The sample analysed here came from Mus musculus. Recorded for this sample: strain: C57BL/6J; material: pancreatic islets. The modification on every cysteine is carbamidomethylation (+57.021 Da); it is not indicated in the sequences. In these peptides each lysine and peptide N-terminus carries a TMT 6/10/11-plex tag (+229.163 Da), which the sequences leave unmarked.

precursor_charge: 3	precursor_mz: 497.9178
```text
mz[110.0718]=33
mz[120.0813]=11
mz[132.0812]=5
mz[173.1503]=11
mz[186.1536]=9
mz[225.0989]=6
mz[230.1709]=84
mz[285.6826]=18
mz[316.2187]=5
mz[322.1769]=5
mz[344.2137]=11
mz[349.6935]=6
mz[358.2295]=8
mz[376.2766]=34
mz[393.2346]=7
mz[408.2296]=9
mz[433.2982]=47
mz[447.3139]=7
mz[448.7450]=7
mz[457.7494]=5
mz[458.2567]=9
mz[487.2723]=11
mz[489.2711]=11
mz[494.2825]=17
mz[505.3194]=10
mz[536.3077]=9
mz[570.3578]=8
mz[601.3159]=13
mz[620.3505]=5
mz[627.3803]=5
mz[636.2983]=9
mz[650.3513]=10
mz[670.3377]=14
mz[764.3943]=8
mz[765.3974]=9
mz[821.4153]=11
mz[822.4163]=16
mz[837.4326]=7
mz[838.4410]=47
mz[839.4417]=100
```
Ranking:
* QENS(ph)PGHGK (very strong)
Mods: phosphorylation on S4; From protein: Angiomotin-like protein 1 (Amotl1, Q9D4H4); Location: 933-941; Organism: Mus musculus; Order taken from the database: S4-P5
Fragment ions: y1 (376.2766), y2 (433.2982), y3 (570.3578), y3^2 (285.6826), y4 (627.3803), b1 (358.2295), b2 (487.2723), b3 (601.3159), b4-H3PO4 (670.3377), immonium H (110.0718), whole tag (230.1709)